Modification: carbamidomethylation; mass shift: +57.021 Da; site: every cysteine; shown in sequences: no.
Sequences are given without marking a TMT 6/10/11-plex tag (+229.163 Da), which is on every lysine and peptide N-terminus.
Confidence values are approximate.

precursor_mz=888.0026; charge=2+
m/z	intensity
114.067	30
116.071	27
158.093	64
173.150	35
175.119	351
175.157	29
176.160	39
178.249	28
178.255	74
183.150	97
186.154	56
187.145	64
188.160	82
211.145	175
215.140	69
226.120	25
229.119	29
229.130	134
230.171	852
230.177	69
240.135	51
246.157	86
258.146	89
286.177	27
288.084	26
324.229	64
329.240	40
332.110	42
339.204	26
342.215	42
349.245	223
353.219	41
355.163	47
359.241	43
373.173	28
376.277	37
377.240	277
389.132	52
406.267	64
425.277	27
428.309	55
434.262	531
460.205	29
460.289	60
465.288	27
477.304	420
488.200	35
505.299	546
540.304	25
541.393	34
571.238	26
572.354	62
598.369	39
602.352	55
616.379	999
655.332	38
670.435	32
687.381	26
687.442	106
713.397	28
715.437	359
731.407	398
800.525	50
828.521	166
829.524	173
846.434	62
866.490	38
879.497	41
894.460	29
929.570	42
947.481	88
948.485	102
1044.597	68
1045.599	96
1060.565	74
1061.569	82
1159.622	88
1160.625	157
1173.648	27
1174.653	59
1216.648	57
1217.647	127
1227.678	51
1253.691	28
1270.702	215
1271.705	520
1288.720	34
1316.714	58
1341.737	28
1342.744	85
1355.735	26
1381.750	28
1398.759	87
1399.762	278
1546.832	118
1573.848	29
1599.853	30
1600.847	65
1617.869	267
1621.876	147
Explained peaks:
y6+ 616.379
tag ion 230.171
b3+ 505.299
b2+ 434.262
a3+ 477.304
y7+ 731.407
b5+ 715.437
y1+ 175.119
b1+ 377.240
a1+ 349.245
y12+ 1270.702
internal PL 211.145
b6+ iso1 829.524
b6+ 828.521
y2-NH3+ 229.130
a5+ 687.442
y9+ iso1 948.485
internal PL-CO 183.150
internal GVT 258.146
y9+ 947.481
b9+ 1159.622
y14+ 1398.759
y2+ 246.157
y10+ iso1 1061.569
y10+ 1060.565
internal IT 215.140
b8+ 1044.597
y1-NH3+ 158.093
internal IT-CO 187.145
a2+ 406.267
internal PLI 324.229
y8+ 846.434
y4+ 460.289
b10+ 1216.648
b4+ 602.352
internal TN(deam)DG 389.132
internal GVT-H2O 240.135
a6+ 800.525
y3+ 359.241
internal TN(deam)D 332.110
b7+ 929.570
y3-NH3+ 342.215
y6-H2O+ 598.369
internal PLITN(deam)D 655.332
internal DGVT 373.173
y13+ 1341.737
y7-H2O+ 713.397
internal PLIT 425.277
internal TIA 286.177
y11+ 1173.648
internal GAPL 339.204
internal N(deam)DG 288.084
internal GAP 226.120
internal PLITN(deam) 540.304
Potential peptides:
* FGAPLITN(deam)DGVTIAR (prob. 99%)
PTMs: deamidation on N8 | Calculated monoisotopic mass: 1773.9828 Da | Intensity explained: 71% | Bonds covered: 14 of 14 | Source protein: Chaperonin GroEL (groEL, B8FNT7) | Protein's organism: Desulfitobacterium hafniense | Measured neutral mass: 1773.991 Da | Order taken from the database: none

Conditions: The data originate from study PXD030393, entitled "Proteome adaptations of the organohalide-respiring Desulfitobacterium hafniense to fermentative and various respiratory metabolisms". The sample was prepared from Desulfitobacterium hafniense DCB-2. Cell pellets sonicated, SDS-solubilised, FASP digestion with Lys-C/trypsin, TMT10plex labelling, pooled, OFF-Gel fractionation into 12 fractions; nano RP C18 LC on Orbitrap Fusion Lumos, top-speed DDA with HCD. Conditions of this sample: strain: DCB-2; material: cells; extract: OFF-Gel peptide fraction; fraction: 01. The enzyme used for digestion was trypsin. How were the spectra acquired? On Orbitrap Fusion Lumos, using HCD.